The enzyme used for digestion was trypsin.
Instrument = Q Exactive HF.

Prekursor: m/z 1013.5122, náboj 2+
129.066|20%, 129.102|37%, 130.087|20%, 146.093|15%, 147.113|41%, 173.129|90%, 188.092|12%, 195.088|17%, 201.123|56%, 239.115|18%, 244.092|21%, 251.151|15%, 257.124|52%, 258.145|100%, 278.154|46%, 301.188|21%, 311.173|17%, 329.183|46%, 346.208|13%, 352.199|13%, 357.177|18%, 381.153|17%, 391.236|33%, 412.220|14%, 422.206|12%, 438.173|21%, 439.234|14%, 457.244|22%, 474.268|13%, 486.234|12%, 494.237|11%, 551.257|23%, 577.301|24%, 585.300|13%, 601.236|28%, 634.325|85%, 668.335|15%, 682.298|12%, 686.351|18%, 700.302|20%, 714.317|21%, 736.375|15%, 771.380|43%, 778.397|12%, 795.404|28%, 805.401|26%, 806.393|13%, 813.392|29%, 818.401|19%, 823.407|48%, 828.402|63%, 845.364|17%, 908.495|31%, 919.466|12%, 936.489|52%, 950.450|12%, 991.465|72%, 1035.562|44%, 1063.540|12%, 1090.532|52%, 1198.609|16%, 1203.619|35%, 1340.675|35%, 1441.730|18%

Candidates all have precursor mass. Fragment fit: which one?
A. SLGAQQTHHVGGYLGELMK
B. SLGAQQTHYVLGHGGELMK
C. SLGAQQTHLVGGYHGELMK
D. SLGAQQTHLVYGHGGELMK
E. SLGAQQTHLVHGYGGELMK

Option D.

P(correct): 0.99
Assigned peaks: int. GA at 129.066; y1-H2O+ at 129.102; y1-NH3+ at 130.087; y1+ at 147.113; a2+ at 173.129; int. GH at 195.088; b2+ at 201.123; int. TH at 239.115; int. GGE at 244.092; int. HL at 251.151; int. QQ at 257.124; b3+ at 258.145; y2+ at 278.154; a4+ at 301.188; b4-H2O+ at 311.173; b4+ at 329.183; int. THL at 352.199; int. GGEL at 357.177; int. HGGE at 381.153; y3+ at 391.236; b5-H2O+ at 439.234; b5+ at 457.244; y5+ at 577.301; b6+ at 585.300; y6+ at 634.325; b7-H2O+ at 668.335; b7+ at 686.351; y7+ at 771.380; b8-H2O+ at 805.401; b16++ at 818.401; b8+ at 823.407; y8+ at 828.402; a9+ at 908.495; b9-NH3+ at 919.466; b9+ at 936.489; y9+ at 991.465; b10+ at 1035.562; y10+ at 1090.532; b11+ at 1198.609; y11+ at 1203.619; y12+ at 1340.675; y13+ at 1441.730